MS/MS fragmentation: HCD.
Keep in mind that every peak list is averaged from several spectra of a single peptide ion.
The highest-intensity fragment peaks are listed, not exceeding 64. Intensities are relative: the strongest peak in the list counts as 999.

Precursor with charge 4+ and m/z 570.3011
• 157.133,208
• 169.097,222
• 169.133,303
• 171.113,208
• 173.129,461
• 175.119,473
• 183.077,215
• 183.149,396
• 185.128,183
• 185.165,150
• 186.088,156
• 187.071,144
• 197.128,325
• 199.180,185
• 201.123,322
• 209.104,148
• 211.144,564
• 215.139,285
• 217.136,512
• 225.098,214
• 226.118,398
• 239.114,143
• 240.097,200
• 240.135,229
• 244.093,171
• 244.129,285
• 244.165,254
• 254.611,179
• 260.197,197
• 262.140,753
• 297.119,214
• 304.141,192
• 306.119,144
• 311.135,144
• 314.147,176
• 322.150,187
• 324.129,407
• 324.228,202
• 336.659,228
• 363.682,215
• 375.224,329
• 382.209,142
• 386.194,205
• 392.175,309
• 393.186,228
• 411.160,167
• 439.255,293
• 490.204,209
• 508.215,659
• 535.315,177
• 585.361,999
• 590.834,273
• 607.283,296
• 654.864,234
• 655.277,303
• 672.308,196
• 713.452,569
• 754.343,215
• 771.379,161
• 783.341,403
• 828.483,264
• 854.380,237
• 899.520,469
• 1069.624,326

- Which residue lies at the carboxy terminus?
  It is lysine (K).

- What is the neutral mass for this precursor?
  Taking the proton mass 1.00728 off the m/z and then multiplying by 4 gives 2277.175 Da.

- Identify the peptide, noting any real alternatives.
  VPSHADFQAQQGLADKPLIDK - firm

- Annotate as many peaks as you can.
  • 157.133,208 [none]
• 169.097,222 [none]
• 169.133,303 [a2]
• 171.113,208 [none]
• 173.129,461 [none]
• 175.119,473 [none]
• 183.077,215 [none]
• 183.149,396 [none]
• 185.128,183 [none]
• 185.165,150 [none]
• 186.088,156 [none]
• 187.071,144 [none]
• 197.128,325 [b2]
• 199.180,185 [none]
• 201.123,322 [none]
• 209.104,148 [none]
• 211.144,564 [none]
• 215.139,285 [none]
• 217.136,512 [none]
• 225.098,214 [none]
• 226.118,398 [none]
• 239.114,143 [none]
• 240.097,200 [none]
• 240.135,229 [none]
• 244.093,171 [none]
• 244.129,285 [y2-H2O]
• 244.165,254 [none]
• 254.611,179 [none]
• 260.197,197 [none]
• 262.140,753 [y2]
• 297.119,214 [none]
• 304.141,192 [b6++]
• 306.119,144 [none]
• 311.135,144 [none]
• 314.147,176 [internal QQG]
• 322.150,187 [internal PSH]
• 324.129,407 [internal HAD]
• 324.228,202 [internal PLI]
• 336.659,228 [none]
• 363.682,215 [none]
• 375.224,329 [y3]
• 382.209,142 [none]
• 386.194,205 [none]
• 392.175,309 [none]
• 393.186,228 [internal PSHA]
• 411.160,167 [internal SHAD]
• 439.255,293 [internal PLID]
• 490.204,209 [none]
• 508.215,659 [internal PSHAD]
• 535.315,177 [y10++]
• 585.361,999 [y5]
• 590.834,273 [y11-NH3++]
• 607.283,296 [b6]
• 654.864,234 [y12-NH3++]
• 655.277,303 [internal PSHADF]
• 672.308,196 [none]
• 713.452,569 [y6]
• 754.343,215 [none]
• 771.379,161 [none]
• 783.341,403 [none]
• 828.483,264 [y7]
• 854.380,237 [none]
• 899.520,469 [y8]
• 1069.624,326 [y10]

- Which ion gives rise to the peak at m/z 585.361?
  The peak at m/z 585.361 is y5: the last 5 residues (PLIDK), charge 1+.

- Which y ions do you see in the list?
  y2, y3, y5, y6, y7, y8 and y10.